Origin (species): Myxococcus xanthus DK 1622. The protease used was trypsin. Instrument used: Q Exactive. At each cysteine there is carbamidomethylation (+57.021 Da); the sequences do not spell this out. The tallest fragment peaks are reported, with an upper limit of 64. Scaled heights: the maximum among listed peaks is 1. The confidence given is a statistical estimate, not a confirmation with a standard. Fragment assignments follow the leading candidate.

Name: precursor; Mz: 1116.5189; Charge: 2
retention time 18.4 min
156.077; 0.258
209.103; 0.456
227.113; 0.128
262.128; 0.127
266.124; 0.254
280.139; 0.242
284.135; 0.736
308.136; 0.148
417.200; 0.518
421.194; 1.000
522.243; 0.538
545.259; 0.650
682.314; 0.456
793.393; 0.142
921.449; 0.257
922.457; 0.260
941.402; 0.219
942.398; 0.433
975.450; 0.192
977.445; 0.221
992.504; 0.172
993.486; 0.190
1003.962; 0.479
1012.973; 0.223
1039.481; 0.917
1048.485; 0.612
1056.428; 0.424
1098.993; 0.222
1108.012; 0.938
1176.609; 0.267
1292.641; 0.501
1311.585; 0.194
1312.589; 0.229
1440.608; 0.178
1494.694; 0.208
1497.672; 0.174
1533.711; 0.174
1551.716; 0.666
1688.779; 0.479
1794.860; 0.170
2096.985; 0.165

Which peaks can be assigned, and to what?
156.077 → y1+
209.103 → b2+
227.113 → y2+
262.128 → b3-H2O+
266.124 → y3-H2O+
280.139 → b3+
284.135 → y3+
417.200 → b4+
421.194 → y4+
522.243 → y5+
545.259 → b5+
682.314 → b6+
793.393 → y8+
921.449 → y10+
922.457 → y10+ isotope
941.402 → b9+
992.504 → y11+
1003.962 → y21-NH3++
1039.481 → y22-NH3++
1056.428 → b10+
1108.012 → precursor-NH3++
1176.609 → y13+
1311.585 → b13+
1312.589 → b13+ isotope

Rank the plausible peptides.
HAAHQHGSDDALAGAGTLTHGAH
ID confidence: 99%
Next best: n/a

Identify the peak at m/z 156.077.
m/z 156.077 represents y1+, namely the last residue (H), charge 1+.

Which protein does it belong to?
Oxidoredutase membrane subunit, NrfD family (MXAN_6080, Q1CZF8), residues 457 to 479.

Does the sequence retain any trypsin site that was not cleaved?
Zero.